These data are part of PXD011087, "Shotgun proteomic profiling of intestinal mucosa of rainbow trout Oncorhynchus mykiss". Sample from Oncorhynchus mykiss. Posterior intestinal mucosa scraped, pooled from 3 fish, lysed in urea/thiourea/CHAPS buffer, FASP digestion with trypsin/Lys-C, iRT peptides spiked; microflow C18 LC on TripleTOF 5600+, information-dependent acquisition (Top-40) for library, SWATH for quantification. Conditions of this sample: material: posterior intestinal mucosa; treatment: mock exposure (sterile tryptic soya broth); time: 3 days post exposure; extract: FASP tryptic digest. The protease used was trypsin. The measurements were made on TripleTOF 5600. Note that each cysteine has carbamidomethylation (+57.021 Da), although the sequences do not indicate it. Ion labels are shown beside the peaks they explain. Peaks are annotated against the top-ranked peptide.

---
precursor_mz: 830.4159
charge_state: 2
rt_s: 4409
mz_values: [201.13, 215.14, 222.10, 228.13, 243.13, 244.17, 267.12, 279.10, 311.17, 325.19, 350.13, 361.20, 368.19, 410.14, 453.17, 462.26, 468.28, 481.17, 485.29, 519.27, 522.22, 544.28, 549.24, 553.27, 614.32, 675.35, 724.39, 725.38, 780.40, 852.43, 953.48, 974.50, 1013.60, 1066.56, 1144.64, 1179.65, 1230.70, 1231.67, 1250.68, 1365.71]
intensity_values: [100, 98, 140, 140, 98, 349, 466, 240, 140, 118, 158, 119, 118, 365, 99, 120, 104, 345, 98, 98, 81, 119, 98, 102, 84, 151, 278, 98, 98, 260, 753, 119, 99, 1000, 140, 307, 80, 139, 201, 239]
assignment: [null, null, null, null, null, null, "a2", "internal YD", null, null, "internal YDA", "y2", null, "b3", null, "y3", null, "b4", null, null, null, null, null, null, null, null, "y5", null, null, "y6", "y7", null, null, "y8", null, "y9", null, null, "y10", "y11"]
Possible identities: {"MYDAILTQYVTWR": "high"}
Mods: none | Formula: C77H114N18O21S | Calculated mass: 1658.8127 Da | Precursor error: +2.8 ppm | Bonds covered: 9 of 12